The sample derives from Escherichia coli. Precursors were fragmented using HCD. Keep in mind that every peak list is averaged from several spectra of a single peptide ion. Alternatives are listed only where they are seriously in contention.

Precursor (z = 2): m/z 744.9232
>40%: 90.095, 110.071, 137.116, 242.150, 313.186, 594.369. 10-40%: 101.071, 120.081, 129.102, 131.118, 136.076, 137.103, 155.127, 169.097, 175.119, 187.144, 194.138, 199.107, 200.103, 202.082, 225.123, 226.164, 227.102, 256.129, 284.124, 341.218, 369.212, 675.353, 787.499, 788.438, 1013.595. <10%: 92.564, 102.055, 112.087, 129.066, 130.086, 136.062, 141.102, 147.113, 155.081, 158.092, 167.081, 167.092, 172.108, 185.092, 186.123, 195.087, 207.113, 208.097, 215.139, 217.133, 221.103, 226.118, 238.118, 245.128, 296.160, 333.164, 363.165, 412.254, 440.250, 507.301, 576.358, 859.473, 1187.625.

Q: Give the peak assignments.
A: 101.07 -> imm Q; 102.06 -> imm E; 136.08 -> imm Y; 137.12 -> y1-H2O+; 155.13 -> y1+; 225.12 -> b2-NH3+; 226.16 -> y2+; 238.12 -> int. PSA-H2O; 242.15 -> b2+; 256.13 -> int. PSA; 284.12 -> int. PEG; 296.16 -> b3-NH3+; 313.19 -> b3+; 363.17 -> int. QAY; 369.21 -> int. PSAI; 440.25 -> int. PSAIA; 507.30 -> y10++; 576.36 -> y6-H2O+; 594.37 -> y6+; 787.50 -> y8+; 1013.60 -> y10+

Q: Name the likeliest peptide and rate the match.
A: IQAYPEGK[+8.0142]PSAIAK[+8.0142]
Probability correct: 99%

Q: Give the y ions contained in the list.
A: y1, y2, y6, y8 and y10.

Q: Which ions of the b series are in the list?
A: b2 and b3.

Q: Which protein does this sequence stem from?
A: Protein YiiM (yiiM, P32157), residues 12 to 25.

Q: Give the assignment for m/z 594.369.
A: The ion y6+ accounts for m/z 594.369: the last 6 residues (PSAIAK), charge 1+.